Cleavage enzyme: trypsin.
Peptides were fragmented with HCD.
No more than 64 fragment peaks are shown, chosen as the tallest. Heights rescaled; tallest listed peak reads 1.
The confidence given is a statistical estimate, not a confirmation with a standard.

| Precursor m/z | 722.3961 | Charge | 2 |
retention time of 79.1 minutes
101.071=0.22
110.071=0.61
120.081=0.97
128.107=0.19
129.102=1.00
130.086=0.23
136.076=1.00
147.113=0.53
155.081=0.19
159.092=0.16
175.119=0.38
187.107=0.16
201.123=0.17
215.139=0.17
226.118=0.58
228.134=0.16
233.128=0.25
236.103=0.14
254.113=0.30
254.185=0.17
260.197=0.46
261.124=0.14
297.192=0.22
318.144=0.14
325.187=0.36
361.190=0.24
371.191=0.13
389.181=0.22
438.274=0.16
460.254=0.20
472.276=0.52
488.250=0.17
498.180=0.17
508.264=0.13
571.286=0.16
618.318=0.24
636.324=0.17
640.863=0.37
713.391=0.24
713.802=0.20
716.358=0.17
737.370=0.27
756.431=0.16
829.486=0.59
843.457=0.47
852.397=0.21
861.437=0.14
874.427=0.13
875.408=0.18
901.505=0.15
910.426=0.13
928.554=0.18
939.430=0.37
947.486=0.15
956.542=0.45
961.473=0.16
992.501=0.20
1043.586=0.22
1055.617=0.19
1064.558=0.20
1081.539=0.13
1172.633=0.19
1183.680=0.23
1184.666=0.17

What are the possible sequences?
YPGAVLSGNLPDLK (confidence 99%)

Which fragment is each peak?
129.102 = y1-H2O, 130.086 = y1-NH3, 136.076 = imm Y, 147.113 = y1, 226.118 = internal-PGA, 228.134 = internal-GAV, 233.128 = a2, 260.197 = y2, 261.124 = b2, 318.144 = b3, 325.187 = internal-NLP, 389.181 = b4, 438.274 = internal-PGAVL, 460.254 = a5, 472.276 = y4, 488.250 = b5, 640.863 = y13++, 713.391 = prec-H2O++, 756.431 = y7, 843.457 = y8, 956.542 = y9, 1055.617 = y10
Apparently also in the isolation window: QDDFSDTGAFWR [z=2] - 175.119 = y1, 508.264 = y3, 636.324 = y5, 737.370 = y6, 852.397 = y7, 939.430 = y8